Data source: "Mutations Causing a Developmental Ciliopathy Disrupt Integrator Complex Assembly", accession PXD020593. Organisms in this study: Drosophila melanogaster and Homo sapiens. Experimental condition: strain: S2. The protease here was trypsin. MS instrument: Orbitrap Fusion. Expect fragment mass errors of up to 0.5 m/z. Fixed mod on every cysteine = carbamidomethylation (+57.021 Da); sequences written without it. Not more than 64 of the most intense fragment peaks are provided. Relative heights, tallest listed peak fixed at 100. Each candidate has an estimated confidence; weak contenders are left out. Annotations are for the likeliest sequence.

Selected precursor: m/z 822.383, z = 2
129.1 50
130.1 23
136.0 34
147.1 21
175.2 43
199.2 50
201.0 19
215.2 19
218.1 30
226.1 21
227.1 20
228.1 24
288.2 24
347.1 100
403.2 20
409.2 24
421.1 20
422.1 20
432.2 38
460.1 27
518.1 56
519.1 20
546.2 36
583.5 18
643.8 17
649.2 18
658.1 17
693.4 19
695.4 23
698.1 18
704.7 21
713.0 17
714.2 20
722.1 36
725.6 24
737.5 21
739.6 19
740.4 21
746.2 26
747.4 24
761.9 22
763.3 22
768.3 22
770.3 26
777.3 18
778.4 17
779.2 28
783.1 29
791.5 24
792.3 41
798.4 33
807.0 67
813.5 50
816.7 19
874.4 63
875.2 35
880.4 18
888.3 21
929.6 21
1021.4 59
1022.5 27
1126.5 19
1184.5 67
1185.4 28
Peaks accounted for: 175.2 y(1), 409.2 y(3), 546.2 y(4), 746.2 y(6), 874.4 y(7), 1021.4 y(8), 1184.5 y(9), 218.1 b(2), 347.1 b(3), 460.1 b(4), 770.3 b(6), 880.4 b(7)-H2O, 432.2 a(4), 813.5 precursor-H2O 2+, 136.0 imm Y, 875.2 y(7) isotope, 1022.5 y(8) isotope, 1185.4 y(9) isotope
Proposed peptides:
* CGEIYFQSLHSFR - 99%
Modifications: only the fixed ones; Calculated monoisotopic mass: 1642.7562 Da; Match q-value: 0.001; Protein's organism: Drosophila melanogaster; Order taken from the database: C1-G2, S8-L9, S11-F12